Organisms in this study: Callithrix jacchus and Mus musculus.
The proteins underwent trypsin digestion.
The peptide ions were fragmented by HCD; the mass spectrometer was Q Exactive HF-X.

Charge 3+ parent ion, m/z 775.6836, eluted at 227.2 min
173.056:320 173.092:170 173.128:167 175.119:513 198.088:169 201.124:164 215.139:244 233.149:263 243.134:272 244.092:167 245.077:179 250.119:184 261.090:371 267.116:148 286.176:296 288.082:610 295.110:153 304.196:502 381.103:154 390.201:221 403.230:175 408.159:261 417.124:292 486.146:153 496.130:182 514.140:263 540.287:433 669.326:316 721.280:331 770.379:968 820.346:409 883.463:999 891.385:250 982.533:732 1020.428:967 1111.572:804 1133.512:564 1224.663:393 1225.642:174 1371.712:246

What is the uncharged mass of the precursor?
Neutral mass: 2324.029 Da; formula: (m/z − 1.00728) × 3.

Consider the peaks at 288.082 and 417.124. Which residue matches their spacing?
Observed difference: 129.042. Matching residue: glutamate (E). Residue mass: 129.043.

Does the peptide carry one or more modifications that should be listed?
Yes, deamidation on N1.

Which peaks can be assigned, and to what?
ion	m/z
b2+	173.06
y1+	175.12
int. LT	215.14
int. LE	243.13
int. EN	244.09
int. DE	245.08
int. ME	261.09
int. YM-CO	267.12
b3+	288.08
int. YM	295.11
int. EFL	390.20
y3+	403.23
int. MEF	408.16
b4+	417.12
b5-NH3+	514.14
y4+	540.29
y5+	669.33
y6+	770.38
y7+	883.46
y8+	982.53
y9+	1111.57
y10+	1224.66

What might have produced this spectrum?
N[Deamidated]GDENYMEFLEVLTEHLDR
Estimated confidence: 95%

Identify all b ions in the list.
b2, b3 and b4.